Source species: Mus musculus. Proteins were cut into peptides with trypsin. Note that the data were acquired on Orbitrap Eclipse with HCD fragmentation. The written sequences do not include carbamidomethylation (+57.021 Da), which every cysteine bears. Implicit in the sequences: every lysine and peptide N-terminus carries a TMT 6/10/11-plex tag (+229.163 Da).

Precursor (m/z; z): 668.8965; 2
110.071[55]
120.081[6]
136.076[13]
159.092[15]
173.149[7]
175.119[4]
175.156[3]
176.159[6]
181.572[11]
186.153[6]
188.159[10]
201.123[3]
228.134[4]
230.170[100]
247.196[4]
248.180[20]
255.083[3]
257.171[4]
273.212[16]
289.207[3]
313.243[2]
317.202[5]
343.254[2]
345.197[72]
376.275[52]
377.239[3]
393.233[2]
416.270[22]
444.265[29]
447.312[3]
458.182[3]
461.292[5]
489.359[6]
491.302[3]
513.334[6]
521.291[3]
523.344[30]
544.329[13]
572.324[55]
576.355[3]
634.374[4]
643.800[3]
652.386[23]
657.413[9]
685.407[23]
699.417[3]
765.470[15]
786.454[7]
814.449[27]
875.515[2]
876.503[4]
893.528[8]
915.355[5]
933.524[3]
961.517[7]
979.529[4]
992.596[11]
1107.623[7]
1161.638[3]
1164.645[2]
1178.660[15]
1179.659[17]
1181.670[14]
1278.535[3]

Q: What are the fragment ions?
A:
230.17 intact tag
345.20 b1
572.32 b3
376.28 y1
523.34 y2
444.27 b2
814.45 b5
652.39 y3
685.41 b4
416.27 a2
765.47 y4
544.33 a3
992.60 y6
657.41 a4
893.53 y5
961.52 b6
786.45 a5
120.08 F immonium
317.20 a1
876.50 y5-NH3
634.37 y3-H2O
228.13 internal VQ
933.52 a6
875.52 y5-H2O

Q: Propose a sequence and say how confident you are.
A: DVQLEFK - confident

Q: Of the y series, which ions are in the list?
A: y1, y2, y3, y4, y5 and y6.